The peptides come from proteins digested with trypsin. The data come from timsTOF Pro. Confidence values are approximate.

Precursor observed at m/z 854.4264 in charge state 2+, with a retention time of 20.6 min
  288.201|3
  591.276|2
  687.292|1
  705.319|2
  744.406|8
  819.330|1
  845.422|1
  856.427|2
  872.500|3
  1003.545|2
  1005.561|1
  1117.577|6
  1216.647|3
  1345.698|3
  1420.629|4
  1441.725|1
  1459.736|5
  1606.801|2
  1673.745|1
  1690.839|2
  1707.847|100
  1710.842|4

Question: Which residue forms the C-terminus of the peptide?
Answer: R = arginine.

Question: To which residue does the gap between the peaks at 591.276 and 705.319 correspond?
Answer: The two peaks differ by 114.043; this matches asparagine (N), residue mass 114.043.

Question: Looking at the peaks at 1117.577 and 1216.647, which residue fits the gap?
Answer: It works out to 99.070, which fits valine (V) (residue mass 99.068).

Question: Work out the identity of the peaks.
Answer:
  288.20 y2 +LR
  744.41 y6
  872.50 y7 +K
  1003.55 y8 +M
  1117.58 y9 +N
  1216.65 y10 +V
  1345.70 y11 +E
  1459.74 y12 +N
  1606.80 y13 +F
  591.28 b5
  705.32 b6 +N
  1441.73 y12-H2O
  819.33 b7-NH3
  845.42 prec-H2O++
  1707.85 prec

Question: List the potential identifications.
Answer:
  TFNEVNMKPIMDLR, 0.99

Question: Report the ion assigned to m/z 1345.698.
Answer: m/z 1345.698 is labelled y11, which refers to the last 11 residues (EVNMKPIMDLR), charge 1+.

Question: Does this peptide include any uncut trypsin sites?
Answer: Missed sites: 0.